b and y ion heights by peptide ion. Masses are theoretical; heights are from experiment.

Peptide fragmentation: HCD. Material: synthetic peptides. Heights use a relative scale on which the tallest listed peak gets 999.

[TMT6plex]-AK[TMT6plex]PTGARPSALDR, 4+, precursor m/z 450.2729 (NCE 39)
#1 175.1190 999 "y1"
#2 290.1459 40 "y2"
#3 301.2073 80 "b1"
#4 329.6796 80 "y6++"
#5 329.7362 310 "b2++"
#6 380.9133 170 "b7+++"
#7 403.2299 100 "y3"
#8 428.7865 120 "b4++"
#9 442.2749 30 "b9+++"
#10 457.2972 500 "b5++"
#11 465.9539 80 "b10+++"
#12 471.7594 60 "y9++"
#13 474.2671 150 "y4"
#14 492.8158 250 "b6++"
#15 499.9615 80 "y12+++"
#16 503.6486 30 "b11+++"
#17 522.2833 60 "y10++"
#18 541.9910 519 "b12+++"
#19 561.2991 280 "y5"
#20 570.8096 250 "y11++"
#21 658.3519 669 "y6"
#22 658.4652 50 "b2"
#23 662.9087 50 "b9++"
#24 698.4272 60 "b10++"

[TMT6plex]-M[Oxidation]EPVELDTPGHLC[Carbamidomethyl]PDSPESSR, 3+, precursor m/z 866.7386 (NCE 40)
#1 175.1190 210 "y1"
#2 262.1510 50 "y2"
#3 349.1830 220 "y3"
#4 377.2056 50 "b1"
#5 506.2482 200 "b2"
#6 575.2784 210 "y5"
#7 603.3010 50 "b3"
#8 642.7855 10 "y11++"
#9 662.3104 999 "y6"
#10 702.3694 130 "b4"
#11 719.8226 10 "y13++"
#12 726.3555 10 "b11++"
#13 777.3373 80 "y7"
#14 831.4120 190 "b5"
#15 874.3901 410 "y8"
#16 944.4960 40 "b6"
#17 1034.4208 340 "y9"
#18 1059.5229 110 "b7"
#19 1147.5048 240 "y10"
#20 1160.5707 60 "b8"
#21 1284.5637 40 "y11"
#22 1314.6449 30 "b10"
#23 1341.5852 60 "y12"
#24 1438.6379 70 "y13"
#25 1539.6857 10 "y14"

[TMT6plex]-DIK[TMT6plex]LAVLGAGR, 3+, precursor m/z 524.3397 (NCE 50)
#1 175.1190 599 "y1"
#2 232.1404 120 "y2"
#3 303.1775 80 "y3"
#4 345.1971 999 "b1"
#5 360.1990 260 "y4"
#6 408.2732 490 "b3++"
#7 458.2812 270 "b2"
#8 464.8152 529 "b4++"
#9 473.2831 240 "y5"
#10 500.3338 759 "b5++"
#11 549.8680 200 "b6++"
#12 557.3689 30 "y9++"
#13 572.3515 150 "y6"
#14 606.4100 30 "b7++"
#15 613.9109 50 "y10++"
#16 634.9208 30 "b8++"
#17 643.3886 260 "y7"
#18 756.4727 210 "y8"
#19 815.5391 70 "b3"
#20 928.6232 30 "b4"
#21 999.6603 30 "b5"
#22 1113.7306 10 "y9"

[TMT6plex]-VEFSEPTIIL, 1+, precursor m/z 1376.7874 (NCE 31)
#1 329.2386 120 "b1"
#2 458.2812 260 "b2"
#3 556.3705 40 "y5"
#4 605.3496 210 "b3"
#5 692.3817 320 "b4"
#6 821.4243 999 "b5"
#7 918.4770 100 "b6"
#8 1019.5247 340 "b7"
#9 1132.6088 340 "b8"
#10 1245.6929 230 "b9"

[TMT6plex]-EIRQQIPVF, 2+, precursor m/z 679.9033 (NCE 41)
#1 166.0863 100 "y1"
#2 265.1547 170 "y2"
#3 359.2128 240 "b1"
#4 362.2074 170 "y3"
#5 378.7319 220 "b4++"
#6 442.7612 999 "b5++"
#7 472.2969 310 "b2"
#8 499.3032 210 "b6++"
#9 547.8296 390 "b7++"
#10 597.3638 160 "b8++"
#11 628.3979 200 "b3"
#12 756.4565 300 "b4"
#13 884.5151 430 "b5"
#14 887.5098 50 "y7"
#15 997.5992 170 "b6"
#16 1000.5938 320 "y8"